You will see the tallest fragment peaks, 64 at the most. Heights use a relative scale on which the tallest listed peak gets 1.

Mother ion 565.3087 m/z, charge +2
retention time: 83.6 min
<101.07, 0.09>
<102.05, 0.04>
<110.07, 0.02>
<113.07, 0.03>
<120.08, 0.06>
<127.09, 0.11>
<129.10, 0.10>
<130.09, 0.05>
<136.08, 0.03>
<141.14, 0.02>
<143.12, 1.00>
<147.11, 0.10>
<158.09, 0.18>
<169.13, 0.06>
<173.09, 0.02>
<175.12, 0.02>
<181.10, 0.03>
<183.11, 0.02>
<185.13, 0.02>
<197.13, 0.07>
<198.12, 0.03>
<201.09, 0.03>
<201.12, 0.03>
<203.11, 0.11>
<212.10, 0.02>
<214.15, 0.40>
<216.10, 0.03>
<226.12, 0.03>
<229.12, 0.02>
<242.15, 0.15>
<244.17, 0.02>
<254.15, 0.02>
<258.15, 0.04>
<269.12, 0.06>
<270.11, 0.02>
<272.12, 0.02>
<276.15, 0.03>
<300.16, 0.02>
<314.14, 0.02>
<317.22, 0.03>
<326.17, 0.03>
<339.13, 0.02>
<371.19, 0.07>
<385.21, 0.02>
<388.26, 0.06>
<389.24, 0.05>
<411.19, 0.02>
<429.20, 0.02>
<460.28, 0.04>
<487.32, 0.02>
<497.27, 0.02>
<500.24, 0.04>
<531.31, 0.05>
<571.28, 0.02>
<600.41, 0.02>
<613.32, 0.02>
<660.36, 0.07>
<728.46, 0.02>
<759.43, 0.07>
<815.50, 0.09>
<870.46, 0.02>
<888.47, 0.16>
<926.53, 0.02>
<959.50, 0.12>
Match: [+57.0215]-LAEVEAALEK - very likely
Mods: carbamidomethylation on the N-terminus; Formula: C49H84N12O18; Calculated mass: 1128.6027 Da; Precursor mass error: +0.2 ppm; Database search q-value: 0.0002; Neutral mass: 1128.603 Da
Peak assignments: immonium E 102.05, y1-H2O 129.10, y1-NH3 130.09, a1 143.12, y1 147.11, internal AE-CO 173.09, internal AL 185.13, internal AE 201.09, internal EV-CO 201.12, a2 214.15, internal EV 229.12, b2 242.15, y2-H2O 258.15, internal EAA 272.12, y2 276.15, internal AEV 300.16, b3 371.19, internal EAAL 385.21, y3 389.24, internal AEVE 429.20, y4 460.28, y5 531.31, y6 660.36, y7 759.43, y8-H2O 870.46, y8 888.47, y9 959.50

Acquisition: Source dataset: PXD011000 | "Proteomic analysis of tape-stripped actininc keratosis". Origin (species): Homo sapiens. Conditions of this sample: material: skin stratum corneum (tape strip); clinical group: actinic keratosis lesion. Proteolytic enzyme: trypsin. Precursors were fragmented using HCD; instrument: Q Exactive.